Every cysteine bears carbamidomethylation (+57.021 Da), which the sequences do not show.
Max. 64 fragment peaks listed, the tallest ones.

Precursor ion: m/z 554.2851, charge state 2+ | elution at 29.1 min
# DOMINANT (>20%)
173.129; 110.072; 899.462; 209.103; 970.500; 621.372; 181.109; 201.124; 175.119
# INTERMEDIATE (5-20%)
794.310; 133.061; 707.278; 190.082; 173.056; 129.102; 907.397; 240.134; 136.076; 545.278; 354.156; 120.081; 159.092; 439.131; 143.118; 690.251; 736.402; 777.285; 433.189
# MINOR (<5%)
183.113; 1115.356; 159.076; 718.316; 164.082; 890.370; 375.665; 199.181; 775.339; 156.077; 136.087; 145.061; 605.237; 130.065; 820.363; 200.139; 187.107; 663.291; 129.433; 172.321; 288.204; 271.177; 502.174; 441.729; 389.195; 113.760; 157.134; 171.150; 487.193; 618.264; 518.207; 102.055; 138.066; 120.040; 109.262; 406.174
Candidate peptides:
- HAYDYGLIR 99%
Modified residues: none
Theoretical neutral mass: 1106.5509 Da
Error: +4.3 ppm
Share of listed intensity explained: 50%
Bond coverage: 7 of 8
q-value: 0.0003
Protein's organism: Mycobacterium tuberculosis
Measured neutral mass: 1106.556 Da
Order taken from the database: Y5-G6
Interpreted peaks:
110.072: Imm-H
136.076: Imm-Y
175.119: y1
181.109: a2
209.103: b2
271.177: y2-NH3
288.204: y2
354.156: b3-H2O
487.193: b4
545.278: p-H2O++
621.372: y5
707.278: b6
736.402: y6
820.363: b7
899.462: y7
970.500: y8

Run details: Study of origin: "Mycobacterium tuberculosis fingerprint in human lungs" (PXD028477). The study's record names Homo sapiens and Mycobacterium tuberculosis H37Rv. Sample details: material: exhaled breath condensate; extract: total protein, trypsin digest. Digestion enzyme: trypsin. Spectra from Q Exactive HF-X.